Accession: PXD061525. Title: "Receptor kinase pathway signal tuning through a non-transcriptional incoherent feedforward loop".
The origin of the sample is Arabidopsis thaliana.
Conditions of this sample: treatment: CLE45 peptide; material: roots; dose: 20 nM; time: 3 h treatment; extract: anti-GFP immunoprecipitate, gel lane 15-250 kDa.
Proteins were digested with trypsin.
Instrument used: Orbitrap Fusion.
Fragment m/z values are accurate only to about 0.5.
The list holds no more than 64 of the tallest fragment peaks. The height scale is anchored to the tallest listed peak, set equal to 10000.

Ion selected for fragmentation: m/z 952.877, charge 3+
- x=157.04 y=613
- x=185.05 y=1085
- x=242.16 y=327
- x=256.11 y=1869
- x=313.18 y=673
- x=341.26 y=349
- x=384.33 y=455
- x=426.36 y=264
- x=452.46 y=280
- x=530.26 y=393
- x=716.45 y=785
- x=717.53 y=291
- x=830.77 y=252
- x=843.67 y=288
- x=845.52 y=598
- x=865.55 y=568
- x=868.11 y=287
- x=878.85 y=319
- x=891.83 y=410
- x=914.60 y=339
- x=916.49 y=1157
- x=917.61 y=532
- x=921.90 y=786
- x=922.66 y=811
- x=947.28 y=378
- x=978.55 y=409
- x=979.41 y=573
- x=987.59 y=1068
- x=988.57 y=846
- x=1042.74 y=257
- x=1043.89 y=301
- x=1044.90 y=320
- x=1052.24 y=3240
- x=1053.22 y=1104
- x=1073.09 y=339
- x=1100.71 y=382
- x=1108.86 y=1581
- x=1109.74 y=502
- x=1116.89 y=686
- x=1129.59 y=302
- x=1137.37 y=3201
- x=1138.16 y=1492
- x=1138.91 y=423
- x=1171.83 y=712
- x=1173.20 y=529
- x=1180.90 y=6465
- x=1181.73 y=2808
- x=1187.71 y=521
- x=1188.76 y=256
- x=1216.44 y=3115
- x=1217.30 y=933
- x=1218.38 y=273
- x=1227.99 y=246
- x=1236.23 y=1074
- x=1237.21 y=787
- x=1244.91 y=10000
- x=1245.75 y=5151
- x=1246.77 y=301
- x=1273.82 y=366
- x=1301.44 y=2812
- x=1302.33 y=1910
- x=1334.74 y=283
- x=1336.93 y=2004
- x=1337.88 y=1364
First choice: ALALGASGIFIGRPVVFSLAAEGEAGVRK, 99%
Modified residues: none
Formula: C130H214N36O36
Share of listed intensity explained: 61%
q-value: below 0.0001
Measured neutral mass: 2855.609 Da
Explained peaks:
y5	530.26
y7	716.45
y8	845.52
y9	916.49
y10	987.59
y11	1100.71
y12	1187.71
y13	1334.74
y19^2+	978.55
y20^2+	1052.24
y21^2+	1108.86
y22^2+	1137.37
y23^2+	1180.90
y24^2+	1216.44
y25^2+	1244.91
y26^2+	1301.44
y27^2+	1336.93
b2	185.05
b3	256.11
b5	426.36
y3-H2O	384.33
a2	157.04
a4	341.26
y9 M+1	917.61
y10 M+1	988.57
y12 M+1	1188.76